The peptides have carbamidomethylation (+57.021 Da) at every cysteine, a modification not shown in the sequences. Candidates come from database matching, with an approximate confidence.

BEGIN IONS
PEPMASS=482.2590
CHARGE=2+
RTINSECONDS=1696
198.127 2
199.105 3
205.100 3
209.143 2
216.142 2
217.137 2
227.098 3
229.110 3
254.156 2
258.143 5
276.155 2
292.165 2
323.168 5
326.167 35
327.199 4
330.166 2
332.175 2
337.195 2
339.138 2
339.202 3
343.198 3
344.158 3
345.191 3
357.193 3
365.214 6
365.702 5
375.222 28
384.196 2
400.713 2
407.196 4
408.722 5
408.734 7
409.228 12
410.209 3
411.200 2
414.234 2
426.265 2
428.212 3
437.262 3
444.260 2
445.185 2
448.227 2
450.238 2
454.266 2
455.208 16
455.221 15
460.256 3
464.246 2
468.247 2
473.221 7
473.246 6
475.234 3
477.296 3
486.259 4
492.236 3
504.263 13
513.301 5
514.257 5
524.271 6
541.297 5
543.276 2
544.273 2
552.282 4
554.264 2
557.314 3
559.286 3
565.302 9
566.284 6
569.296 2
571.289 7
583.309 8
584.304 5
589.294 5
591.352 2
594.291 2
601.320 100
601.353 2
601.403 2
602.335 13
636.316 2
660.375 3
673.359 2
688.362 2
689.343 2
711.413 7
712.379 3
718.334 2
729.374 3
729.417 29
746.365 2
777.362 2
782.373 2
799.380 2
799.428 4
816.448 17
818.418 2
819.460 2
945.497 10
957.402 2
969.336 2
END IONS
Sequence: FSKPEVEK (99%)
Chemical formula: C44H70N10O14
Error: -4.0 ppm
Intensity explained: 47%
Organism: Caulobacter vibrioides
Measured neutral mass: 962.503 Da
Cleavage: one end was not made by the enzyme
Fragment assignments:
- y2-H2O, 258.143
- y2, 276.155
- b3-H2O, 345.191
- y6++, 365.214
- y3, 375.222
- y7++, 408.722
- int. KPEV, 454.266
- b4, 460.256
- prec-H2O++, 473.246
- y4-H2O, 486.259
- y4, 504.263
- b5-H2O, 571.289
- y5-H2O, 583.309
- y5-NH3, 584.304
- b5, 589.294
- y5, 601.320
- a6, 660.375
- b6, 688.362
- y6-H2O, 711.413
- y6-NH3, 712.379
- y6, 729.417
- y7-NH3, 799.428
- y7, 816.448

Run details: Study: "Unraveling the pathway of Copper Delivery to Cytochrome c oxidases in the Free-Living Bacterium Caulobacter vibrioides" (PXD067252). The sample derives from Caulobacter vibrioides NA1000. Experimental condition: strain: NA1000; material: whole cells. Proteolytic enzyme: trypsin. Measured on timsTOF Pro.